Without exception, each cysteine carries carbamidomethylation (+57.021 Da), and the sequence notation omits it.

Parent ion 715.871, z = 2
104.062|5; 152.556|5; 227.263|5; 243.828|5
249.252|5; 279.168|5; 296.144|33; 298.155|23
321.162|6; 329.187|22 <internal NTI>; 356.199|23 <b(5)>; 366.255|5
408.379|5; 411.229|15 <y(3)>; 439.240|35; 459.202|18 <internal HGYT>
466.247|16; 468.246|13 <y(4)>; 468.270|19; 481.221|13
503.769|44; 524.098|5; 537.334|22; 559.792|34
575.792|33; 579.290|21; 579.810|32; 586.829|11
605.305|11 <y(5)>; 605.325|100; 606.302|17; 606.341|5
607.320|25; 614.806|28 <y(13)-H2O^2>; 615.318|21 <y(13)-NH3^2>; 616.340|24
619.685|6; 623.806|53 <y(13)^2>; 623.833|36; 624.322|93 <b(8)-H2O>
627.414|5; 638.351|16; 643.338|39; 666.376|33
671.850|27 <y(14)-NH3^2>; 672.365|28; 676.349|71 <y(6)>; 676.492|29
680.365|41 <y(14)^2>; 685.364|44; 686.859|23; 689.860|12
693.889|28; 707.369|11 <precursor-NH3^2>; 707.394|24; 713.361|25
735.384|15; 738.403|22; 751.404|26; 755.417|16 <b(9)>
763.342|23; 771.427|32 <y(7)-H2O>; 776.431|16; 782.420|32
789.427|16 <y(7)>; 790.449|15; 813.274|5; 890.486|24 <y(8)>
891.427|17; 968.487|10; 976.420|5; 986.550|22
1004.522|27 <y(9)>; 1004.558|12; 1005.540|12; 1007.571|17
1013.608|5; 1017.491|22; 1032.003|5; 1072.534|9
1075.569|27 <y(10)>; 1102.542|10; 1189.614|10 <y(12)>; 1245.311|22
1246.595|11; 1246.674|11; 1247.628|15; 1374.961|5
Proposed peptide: ALGGGANTIAHGYTK
Reliability: 0.99
Modifications: none
Chemical formula: C62H99N19O20
Share of listed intensity explained: 32%
Cleavage: one end was not made by the enzyme
Order not shown by the fragments: Y13-K15

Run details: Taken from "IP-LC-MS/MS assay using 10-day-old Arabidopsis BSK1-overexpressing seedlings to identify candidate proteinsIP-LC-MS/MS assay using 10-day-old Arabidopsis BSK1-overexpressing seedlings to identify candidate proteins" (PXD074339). The sample under study is from Arabidopsis thaliana. Recorded for this sample: material: seedlings; time: 10 days; extract: anti-GFP immunoprecipitation. Enzyme: trypsin. Fragmentation was carried out by CID, with timsTOF Pro as the instrument.